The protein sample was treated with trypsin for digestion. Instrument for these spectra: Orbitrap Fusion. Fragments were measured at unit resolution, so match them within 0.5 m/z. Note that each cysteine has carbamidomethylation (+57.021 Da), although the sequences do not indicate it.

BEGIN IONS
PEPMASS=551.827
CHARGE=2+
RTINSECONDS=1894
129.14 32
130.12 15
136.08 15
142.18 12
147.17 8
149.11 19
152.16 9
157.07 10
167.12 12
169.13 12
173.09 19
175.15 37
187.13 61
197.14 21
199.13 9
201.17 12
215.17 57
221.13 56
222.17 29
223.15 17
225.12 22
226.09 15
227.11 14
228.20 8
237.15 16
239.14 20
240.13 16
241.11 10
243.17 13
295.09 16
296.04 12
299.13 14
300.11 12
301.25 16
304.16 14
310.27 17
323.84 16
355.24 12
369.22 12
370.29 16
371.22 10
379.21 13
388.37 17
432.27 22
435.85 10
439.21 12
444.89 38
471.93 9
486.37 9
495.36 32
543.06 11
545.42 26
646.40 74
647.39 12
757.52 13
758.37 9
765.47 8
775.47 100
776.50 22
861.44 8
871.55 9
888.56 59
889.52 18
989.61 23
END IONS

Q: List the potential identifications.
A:
1. LTIETIKER (prob. 99%)

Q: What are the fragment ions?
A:
y1 +R 175.15
y2 +E 304.16
y3 +K 432.27
y4 +I 545.42
y5 +T 646.40
y5(2+) 323.84
y6 +E 775.47
y6(2+) 388.37
y7 +I 888.56
y7(2+) 444.89
y8 +T 989.61
y8(2+) 495.36
b2 +LT 215.17
y7-NH3 871.55
b2-H2O 197.14
b3-H2O 310.27
b4-H2O 439.21
a2 187.13
parent-H2O(2+) 543.06
y5 13C 647.39
y6 13C 776.50
y7 13C 889.52